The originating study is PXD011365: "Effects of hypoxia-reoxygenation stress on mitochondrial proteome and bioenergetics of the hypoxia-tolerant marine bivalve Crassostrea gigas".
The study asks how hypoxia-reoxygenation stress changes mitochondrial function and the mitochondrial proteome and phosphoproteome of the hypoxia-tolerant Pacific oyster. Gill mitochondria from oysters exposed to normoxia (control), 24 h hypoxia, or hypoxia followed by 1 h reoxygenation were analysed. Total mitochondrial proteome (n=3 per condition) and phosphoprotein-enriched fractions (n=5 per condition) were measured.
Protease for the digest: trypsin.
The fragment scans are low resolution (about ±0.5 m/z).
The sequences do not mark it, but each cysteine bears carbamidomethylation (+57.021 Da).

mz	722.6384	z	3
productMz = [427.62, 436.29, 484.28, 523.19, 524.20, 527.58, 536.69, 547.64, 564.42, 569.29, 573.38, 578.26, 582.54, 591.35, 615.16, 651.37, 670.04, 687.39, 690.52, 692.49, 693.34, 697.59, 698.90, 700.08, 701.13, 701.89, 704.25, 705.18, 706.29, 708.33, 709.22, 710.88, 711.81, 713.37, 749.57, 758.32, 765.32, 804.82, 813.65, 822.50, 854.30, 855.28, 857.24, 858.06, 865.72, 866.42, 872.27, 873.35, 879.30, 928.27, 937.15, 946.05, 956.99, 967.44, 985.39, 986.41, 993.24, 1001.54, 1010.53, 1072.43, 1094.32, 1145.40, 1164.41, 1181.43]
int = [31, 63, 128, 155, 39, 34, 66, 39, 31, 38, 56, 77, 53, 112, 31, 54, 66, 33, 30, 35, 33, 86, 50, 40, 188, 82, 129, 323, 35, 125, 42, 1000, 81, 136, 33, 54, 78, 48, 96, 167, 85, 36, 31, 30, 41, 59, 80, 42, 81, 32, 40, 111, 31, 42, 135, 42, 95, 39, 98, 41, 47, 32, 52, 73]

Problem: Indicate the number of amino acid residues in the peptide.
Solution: Number of residues: 19.

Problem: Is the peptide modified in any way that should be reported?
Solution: The answer is no.

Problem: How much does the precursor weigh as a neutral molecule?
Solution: 2164.893 Da; that is (m/z − 1.00728) times 3.

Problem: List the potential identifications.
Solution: HVTCTEGSISTNNNQSCEK
Confidence: 90%

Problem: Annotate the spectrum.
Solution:
m/z 484.28: b9-H2O++
m/z 523.19: y4+
m/z 524.20: y4+ M+1
m/z 536.69: b10++
m/z 547.64: y9++
m/z 591.35: y10++
m/z 651.37: y5+
m/z 701.13: b13++
m/z 710.88: y13-H2O++
m/z 758.32: b14++
m/z 765.32: y6+
m/z 822.50: b15++
m/z 854.30: b8-H2O+
m/z 855.28: b8-H2O+ M+1
m/z 872.27: b8+
m/z 873.35: b8+ M+1
m/z 879.30: y7+
m/z 946.05: b17++
m/z 985.39: b9+
m/z 986.41: b9+ M+1
m/z 993.24: y8+
m/z 1010.53: b18++
m/z 1072.43: b10+
m/z 1094.32: y9+
m/z 1181.43: y10+

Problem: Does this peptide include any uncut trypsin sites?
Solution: No missed sites.

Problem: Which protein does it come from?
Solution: Signal peptide, CUB and EGF-like domain-containing protein 3 (CGI_10020353, K1R890), residues 1134 to 1152.

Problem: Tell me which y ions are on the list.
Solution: y4, y5, y6, y7, y8, y9 and y10.

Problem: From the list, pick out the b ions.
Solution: b8, b9, b10, b13, b14, b15, b17 and b18.